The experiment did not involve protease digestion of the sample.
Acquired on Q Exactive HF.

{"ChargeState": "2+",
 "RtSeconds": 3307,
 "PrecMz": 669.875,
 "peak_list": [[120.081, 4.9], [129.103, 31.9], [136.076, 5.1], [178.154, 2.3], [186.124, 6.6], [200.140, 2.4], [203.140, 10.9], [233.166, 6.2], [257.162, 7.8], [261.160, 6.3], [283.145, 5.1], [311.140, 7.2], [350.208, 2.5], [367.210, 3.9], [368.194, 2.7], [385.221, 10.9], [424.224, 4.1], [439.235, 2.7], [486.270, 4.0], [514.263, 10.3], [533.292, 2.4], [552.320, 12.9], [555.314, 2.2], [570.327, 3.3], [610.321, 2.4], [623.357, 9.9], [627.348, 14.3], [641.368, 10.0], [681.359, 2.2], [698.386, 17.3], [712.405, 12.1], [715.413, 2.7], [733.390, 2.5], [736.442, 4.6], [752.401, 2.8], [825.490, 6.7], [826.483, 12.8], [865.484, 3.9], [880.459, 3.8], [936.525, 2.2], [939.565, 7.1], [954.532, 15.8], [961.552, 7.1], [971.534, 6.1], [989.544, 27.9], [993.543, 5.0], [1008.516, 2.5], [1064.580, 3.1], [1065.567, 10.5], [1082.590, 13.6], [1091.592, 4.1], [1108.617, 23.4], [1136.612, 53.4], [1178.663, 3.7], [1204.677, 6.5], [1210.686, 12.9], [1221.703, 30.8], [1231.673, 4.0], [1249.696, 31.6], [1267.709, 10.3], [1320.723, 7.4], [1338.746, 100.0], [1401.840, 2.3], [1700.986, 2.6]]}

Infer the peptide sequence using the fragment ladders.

A precursor at m/z 669.875 with charge 2+ means a neutral mass of 1337.735 Da.

y series (read from the C-terminus; start 19.018, water plus a proton):
y2 203.140: +184.122 = possibly A + L/I
y3 350.208: +147.068 = F
y5 641.368: +291.160 = possibly K + Y
y6 712.405: +71.037 = A
y7 825.490: +113.085 = L/I
y8 954.532: +129.042 = E
y9 1082.590: +128.058 = Q
y10 1210.686: +128.096 = K
y11 1267.709: +57.023 = G
Remaining mass between the last y ion and MH+: 71.03 = A

Here is the b series, read from the N-terminus and starting from a proton (1.007):
b? 257.162: +256.155 = possibly K + Q
b? 385.221: +128.059 = Q
b? 514.263: +129.042 = E
b? 627.348: +113.085 = L/I
b? 698.386: +71.038 = A
b? 826.483: +128.097 = K
b? 989.544: +163.061 = Y
b? 1136.612: +147.068 = F
b? 1249.696: +113.084 = L/I
Remaining mass between the last b ion and MH+ - H2O: 71.04 = A

The peptide comes out as AGKQELAKYFLA, calculated mass 1337.734 Da. The steps do not tell L from I, so the letters chosen there are not shown by the ladders.

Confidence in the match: 99%
Explained peaks: 203.140 [y(2)] | 350.208 [y(3)] | 641.368 [y(5)] | 712.405 [y(6)] | 825.490 [y(7)] | 954.532 [y(8)] | 1082.590 [y(9)] | 1210.686 [y(10)] | 1267.709 [y(11)] | 257.162 [b(3)] | 385.221 [b(4)] | 514.263 [b(5)] | 627.348 [b(6)] | 698.386 [b(7)] | 826.483 [b(8)] | 989.544 [b(9)] | 1136.612 [b(10)] | 1249.696 [b(11)] | 936.525 [y(8)-H2O] | 1064.580 [y(9)-H2O] | 1065.567 [y(9)-NH3] | 367.210 [b(4)-H2O] | 368.194 [b(4)-NH3] | 610.321 [b(6)-NH3] | 681.359 [b(7)-NH3] | 971.534 [b(9)-H2O] | 486.270 [b(9)-H2O(2+)] | 961.552 [a(9)] | 1108.617 [a(10)] | 1221.703 [a(11)] | 1338.746 [p] | 186.124 [internal-GK] | 200.140 [internal-AK] | 233.166 [internal-FL-CO] | 261.160 [internal-FL] | 283.145 [internal-YF-CO] | 311.140 [internal-YF] | 424.224 [internal-YFL] | 439.235 [internal-KYF] | 552.320 [internal-KYFL] | 120.081 [imm F] | 136.076 [imm Y]